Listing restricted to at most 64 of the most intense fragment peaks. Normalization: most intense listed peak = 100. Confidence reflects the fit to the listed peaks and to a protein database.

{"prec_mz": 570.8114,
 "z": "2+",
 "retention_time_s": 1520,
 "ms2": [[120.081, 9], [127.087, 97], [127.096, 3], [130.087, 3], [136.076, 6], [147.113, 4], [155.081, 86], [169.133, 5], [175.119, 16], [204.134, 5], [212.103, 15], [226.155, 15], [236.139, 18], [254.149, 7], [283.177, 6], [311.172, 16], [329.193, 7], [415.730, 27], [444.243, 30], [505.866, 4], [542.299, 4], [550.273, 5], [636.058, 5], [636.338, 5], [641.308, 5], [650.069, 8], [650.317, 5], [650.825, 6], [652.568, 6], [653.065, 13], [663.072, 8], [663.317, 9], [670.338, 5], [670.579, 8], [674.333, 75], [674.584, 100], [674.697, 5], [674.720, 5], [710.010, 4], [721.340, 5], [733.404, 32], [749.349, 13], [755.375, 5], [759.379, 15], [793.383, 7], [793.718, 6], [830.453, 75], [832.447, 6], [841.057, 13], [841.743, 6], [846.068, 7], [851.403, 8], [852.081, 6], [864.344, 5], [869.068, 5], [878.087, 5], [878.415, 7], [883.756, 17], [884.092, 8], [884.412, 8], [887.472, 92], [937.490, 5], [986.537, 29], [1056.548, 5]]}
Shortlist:
1) GPVGPPFREGK (99%)
Modified residues: none | Theoretical neutral mass: 1139.6087 Da | Precursor error: -0.4 ppm | Intensity explained: 53% | Bonds covered: 7 of 10
What each peak is:
* 127.087 = a2
* 887.472 = y8
* 155.081 = b2
* 830.453 = y7
* 733.404 = y6
* 444.243 = y8++
* 986.537 = y9
* 415.730 = y7++
* 236.139 = b3-H2O
* 311.172 = b4
* 226.155 = a3
* 120.081 = imm F
* 254.149 = b3
* 283.177 = a4
* 204.134 = y2
* 937.490 = b9
* 542.299 = y10++
* 147.113 = y1
* 130.087 = y1-NH3

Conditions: The biological source of the sample is Homo sapiens. Digestion was done with trypsin. Ion dissociation was performed by HCD.